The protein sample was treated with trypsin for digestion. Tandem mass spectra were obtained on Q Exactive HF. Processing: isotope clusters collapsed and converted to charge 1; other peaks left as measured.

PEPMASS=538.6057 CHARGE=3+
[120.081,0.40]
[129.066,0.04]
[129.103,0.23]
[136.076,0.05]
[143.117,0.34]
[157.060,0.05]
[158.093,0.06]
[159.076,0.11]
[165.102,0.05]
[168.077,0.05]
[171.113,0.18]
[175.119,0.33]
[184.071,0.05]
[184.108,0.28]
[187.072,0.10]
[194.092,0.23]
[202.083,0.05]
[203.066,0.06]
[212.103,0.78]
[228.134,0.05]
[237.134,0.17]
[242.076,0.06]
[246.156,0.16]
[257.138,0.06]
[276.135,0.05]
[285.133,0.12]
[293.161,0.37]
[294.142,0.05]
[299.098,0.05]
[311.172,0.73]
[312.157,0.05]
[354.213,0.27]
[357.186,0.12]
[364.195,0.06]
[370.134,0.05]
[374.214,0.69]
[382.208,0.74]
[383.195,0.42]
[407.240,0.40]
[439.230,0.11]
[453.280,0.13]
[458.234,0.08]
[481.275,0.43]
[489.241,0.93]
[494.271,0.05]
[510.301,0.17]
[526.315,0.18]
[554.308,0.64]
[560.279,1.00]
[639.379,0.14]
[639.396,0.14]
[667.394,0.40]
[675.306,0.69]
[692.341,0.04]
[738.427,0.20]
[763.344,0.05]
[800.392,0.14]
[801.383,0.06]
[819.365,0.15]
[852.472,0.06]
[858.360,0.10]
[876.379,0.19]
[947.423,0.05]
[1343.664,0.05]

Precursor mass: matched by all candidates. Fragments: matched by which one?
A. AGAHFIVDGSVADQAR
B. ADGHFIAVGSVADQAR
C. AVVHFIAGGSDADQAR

Candidate C.

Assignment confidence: 0.99
Ion assignments: {"y1": 175.119, "y2": 246.156, "y3": 374.214, "y4": 489.241, "y5": 560.279, "y6": 675.306, "y8": 819.365, "y9": 876.379, "y10": 947.423, "b2": 171.113, "b4": 407.240, "b5": 554.308, "b6": 667.394, "b7": 738.427, "b9": 852.472, "y1-NH3": 158.093, "y3-NH3": 357.186, "y9-H2O": 858.360, "a2": 143.117, "a5": 526.315, "a6": 639.396, "internal-AG": 129.066, "internal-DA-CO": 159.076, "internal-GGS-H2O": 184.071, "internal-DA": 187.072, "internal-GGS": 202.083, "internal-SD": 203.066, "internal-VH": 237.134, "internal-HF-CO": 257.138, "internal-HF": 285.133, "Imm-F": 120.081}